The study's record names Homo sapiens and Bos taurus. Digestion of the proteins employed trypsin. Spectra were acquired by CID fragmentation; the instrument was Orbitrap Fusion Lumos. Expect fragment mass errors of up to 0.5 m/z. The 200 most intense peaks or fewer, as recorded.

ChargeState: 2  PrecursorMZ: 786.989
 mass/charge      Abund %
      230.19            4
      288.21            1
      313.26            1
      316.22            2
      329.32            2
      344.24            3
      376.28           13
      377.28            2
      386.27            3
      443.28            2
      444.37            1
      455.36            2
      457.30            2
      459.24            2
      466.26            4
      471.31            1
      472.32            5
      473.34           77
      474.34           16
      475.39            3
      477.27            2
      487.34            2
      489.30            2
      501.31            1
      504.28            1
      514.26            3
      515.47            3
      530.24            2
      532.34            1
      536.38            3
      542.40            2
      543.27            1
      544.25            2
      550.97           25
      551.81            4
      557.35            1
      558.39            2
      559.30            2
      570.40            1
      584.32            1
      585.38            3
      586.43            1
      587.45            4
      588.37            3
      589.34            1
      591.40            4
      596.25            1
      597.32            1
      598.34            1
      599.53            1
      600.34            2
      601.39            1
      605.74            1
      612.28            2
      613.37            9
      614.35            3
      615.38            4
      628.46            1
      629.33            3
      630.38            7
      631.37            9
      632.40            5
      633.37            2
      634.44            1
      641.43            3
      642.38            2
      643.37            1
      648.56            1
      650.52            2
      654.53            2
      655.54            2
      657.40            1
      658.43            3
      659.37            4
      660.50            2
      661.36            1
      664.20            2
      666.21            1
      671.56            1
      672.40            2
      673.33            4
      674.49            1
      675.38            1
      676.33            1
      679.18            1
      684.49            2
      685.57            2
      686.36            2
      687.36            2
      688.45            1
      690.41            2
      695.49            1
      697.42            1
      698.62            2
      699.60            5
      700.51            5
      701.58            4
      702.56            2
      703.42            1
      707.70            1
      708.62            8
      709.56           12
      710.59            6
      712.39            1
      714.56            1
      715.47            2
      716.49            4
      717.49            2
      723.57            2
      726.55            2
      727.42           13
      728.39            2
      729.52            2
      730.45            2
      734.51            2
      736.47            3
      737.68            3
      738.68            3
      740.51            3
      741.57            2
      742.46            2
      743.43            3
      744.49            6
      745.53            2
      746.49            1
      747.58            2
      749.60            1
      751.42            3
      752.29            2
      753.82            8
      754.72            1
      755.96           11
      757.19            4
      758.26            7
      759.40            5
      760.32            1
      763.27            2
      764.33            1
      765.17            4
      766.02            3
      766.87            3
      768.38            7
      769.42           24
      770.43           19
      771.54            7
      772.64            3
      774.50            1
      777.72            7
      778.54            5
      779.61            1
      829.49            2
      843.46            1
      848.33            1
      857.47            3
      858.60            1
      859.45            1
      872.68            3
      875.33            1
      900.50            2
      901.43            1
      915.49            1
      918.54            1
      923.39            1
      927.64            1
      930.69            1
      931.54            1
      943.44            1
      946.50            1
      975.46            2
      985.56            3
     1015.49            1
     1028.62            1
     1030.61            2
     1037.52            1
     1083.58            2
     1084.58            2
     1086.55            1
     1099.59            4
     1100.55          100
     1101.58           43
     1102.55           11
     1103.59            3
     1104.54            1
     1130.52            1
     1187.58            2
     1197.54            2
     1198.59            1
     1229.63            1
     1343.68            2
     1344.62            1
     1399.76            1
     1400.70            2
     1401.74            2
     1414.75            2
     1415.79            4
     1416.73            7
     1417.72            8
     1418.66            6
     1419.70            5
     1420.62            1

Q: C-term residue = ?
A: Lysine, i.e. K.

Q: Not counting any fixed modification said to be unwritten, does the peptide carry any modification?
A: Yes. On the peptide: a TMT 6/10/11-plex tag on the N-terminus, a TMT 6/10/11-plex tag on K4 and a TMT 6/10/11-plex tag on K8.

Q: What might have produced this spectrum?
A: [TMT6plex]-NVGK[TMT6plex]QDPK[TMT6plex] (prob. 98%)

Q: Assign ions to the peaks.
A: y(1) = 376.28; y(2) = 473.34; y(4) = 716.49; b(1) = 344.24; b(2) = 443.28; b(4) = 857.47; b(5) = 985.56; b(6) = 1100.55; b(6)²⁺ = 550.97; y(2)-H2O = 455.36; b(6)-NH3 = 1083.58; a(3) = 472.32; y(1)+i = 377.28; y(2)+i = 474.34; y(4)+i = 717.49; b(4)+i = 858.60; b(6)-NH3+i = 1084.58; b(6)+i = 1101.58

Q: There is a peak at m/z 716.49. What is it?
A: You are looking at y(4) at m/z 716.49, which corresponds to the last 4 residues (QDPK), charge 1+.

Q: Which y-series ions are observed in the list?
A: y1, y2 and y4.